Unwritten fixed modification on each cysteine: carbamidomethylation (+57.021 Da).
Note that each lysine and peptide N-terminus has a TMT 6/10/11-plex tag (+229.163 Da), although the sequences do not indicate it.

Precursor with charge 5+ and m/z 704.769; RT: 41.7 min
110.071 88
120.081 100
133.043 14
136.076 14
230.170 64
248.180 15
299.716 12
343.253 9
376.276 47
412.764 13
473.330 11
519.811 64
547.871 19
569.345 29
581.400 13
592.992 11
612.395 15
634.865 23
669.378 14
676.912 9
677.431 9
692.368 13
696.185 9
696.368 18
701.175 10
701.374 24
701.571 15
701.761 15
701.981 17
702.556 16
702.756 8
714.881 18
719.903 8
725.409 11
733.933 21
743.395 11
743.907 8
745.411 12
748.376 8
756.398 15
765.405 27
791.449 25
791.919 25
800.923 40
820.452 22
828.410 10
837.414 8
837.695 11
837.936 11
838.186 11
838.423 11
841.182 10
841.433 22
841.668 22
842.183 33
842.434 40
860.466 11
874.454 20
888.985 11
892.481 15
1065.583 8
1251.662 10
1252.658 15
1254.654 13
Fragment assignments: immonium H 110.071, immonium F 120.081, immonium C(cam) 133.043, intact tag 230.170, b3^2+ 299.716, b1 343.253, y1 376.276, b5^2+ 412.764, b7^2+ 519.811, y5^2+ 547.871, b8^2+ 569.345, b3-17 581.400, y6^2+ 612.395, b9^2+ 634.865, y7^2+ 676.912, b10^2+ 714.881, y8^2+ 733.933, b11-18^2+ 756.398, b11^2+ 765.405, b12-18^2+ 791.919, b12^2+ 800.923, b13^2+ 874.454
Peptide: LVRPEVDVMCTAFH[Oxidation]DNEETFLKK + a potassium ion in place of a proton (+37.956 Da) (site open)
ID confidence: 0.40
Not ruled out: another sequence or form, 0.60
Observed mass: 3518.809 Da

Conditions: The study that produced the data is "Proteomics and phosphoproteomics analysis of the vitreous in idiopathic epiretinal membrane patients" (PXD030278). The sample derives from Homo sapiens. Recorded for this sample: material: vitreous humor. Digest: trypsin. Tandem mass spectra were obtained on Orbitrap Exploris 480 by means of HCD fragmentation.